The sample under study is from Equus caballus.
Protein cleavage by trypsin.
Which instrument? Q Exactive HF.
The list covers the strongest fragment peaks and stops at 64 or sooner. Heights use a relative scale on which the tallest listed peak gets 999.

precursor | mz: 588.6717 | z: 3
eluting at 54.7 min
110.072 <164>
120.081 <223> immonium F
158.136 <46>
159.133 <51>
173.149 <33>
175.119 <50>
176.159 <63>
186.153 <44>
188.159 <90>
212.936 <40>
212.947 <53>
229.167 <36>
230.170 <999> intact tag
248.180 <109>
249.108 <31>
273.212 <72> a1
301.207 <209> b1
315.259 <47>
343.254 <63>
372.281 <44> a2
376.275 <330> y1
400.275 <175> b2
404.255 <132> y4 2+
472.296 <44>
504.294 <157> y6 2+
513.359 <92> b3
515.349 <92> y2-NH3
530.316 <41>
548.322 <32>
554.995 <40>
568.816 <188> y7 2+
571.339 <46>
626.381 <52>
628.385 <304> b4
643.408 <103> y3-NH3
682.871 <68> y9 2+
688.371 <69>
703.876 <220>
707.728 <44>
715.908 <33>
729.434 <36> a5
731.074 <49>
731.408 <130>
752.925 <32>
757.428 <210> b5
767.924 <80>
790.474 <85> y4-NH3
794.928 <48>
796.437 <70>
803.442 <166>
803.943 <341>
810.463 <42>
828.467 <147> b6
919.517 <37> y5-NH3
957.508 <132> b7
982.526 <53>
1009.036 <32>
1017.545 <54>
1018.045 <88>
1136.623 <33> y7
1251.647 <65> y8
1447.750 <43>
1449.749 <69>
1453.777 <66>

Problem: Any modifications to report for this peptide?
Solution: Yes. Mods: a TMT 6/10/11-plex tag on the N-terminus and a TMT 6/10/11-plex tag on K11.

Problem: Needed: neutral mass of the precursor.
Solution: Applying (m/z − 1.00728) × 3 yields 1762.993 Da.

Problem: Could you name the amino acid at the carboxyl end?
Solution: K (lysine).

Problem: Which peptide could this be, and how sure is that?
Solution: [TMT6plex]-AVLDEAEFQRK[TMT6plex]
Estimated confidence: 99%

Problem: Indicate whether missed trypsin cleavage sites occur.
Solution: 1 left uncut: after R10.

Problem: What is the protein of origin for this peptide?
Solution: Myomesin 2 (MYOM2, F7AS17), residues 1112 to 1122.

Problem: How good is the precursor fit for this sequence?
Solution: -2.9 ppm, based on a calculated m/z of 588.6734.